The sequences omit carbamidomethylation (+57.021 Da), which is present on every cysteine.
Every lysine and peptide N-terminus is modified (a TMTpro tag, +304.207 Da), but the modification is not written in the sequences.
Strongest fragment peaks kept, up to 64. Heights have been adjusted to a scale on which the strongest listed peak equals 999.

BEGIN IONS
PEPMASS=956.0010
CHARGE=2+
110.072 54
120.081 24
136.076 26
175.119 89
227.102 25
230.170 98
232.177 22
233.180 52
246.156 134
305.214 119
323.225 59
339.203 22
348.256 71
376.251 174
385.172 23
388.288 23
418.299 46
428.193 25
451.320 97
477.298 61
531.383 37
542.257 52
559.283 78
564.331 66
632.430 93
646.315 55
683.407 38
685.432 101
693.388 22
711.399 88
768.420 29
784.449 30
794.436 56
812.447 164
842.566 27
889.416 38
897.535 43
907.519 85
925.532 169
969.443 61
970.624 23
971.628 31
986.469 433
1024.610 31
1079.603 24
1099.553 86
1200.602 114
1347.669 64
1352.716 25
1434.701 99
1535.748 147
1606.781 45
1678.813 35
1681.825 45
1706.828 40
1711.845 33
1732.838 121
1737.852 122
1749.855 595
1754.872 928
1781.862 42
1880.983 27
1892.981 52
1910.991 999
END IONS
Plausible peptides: {"ATSFTLPGWSPSEAR": "99%"}
PTMs: only the fixed ones | Elemental formula: C80[13C]7H132N20[15N]2O26 | Calculated monoisotopic mass: 1909.9859 Da | Precursor error: +0.8 ppm | Explained intensity: 56% | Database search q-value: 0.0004 | Protein: Serine/threonine-protein kinase N2 (PKN2, A0A9F2NAP0) | Location: 350-364 | Taxon: Python bivittatus | Precursor neutral mass: 1909.987 Da | Stretches of unproven order: P11-E13
Assignments: 120.081 F immonium, 175.119 y1, 246.156 y2, 305.214 whole tag, 348.256 a1, 376.251 b1, 385.172 int(PSEA), 428.193 int(PGWS), 477.298 b2, 542.257 y5-NH3, 559.283 y5, 564.331 b3, 646.315 y6, 683.407 a4, 693.388 b4-H2O, 711.399 b4, 784.449 a5, 794.436 b5-H2O, 812.447 b5, 889.416 y8, 897.535 a6, 907.519 b6-H2O, 925.532 b6, 969.443 y9-NH3, 986.469 y9, 1079.603 b8, 1099.553 y10, 1200.602 y11, 1347.669 y12, 1352.716 b10, 1434.701 y13, 1535.748 y14, 1910.991 parent

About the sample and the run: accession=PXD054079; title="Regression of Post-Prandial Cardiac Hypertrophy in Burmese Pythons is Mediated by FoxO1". Material from Python bivittatus was analysed. Proteolytic enzyme: trypsin. Note that the instrument was Q Exactive HF-X. Fragment m/z values are singly charged equivalents where a charge could be assigned, and as recorded otherwise.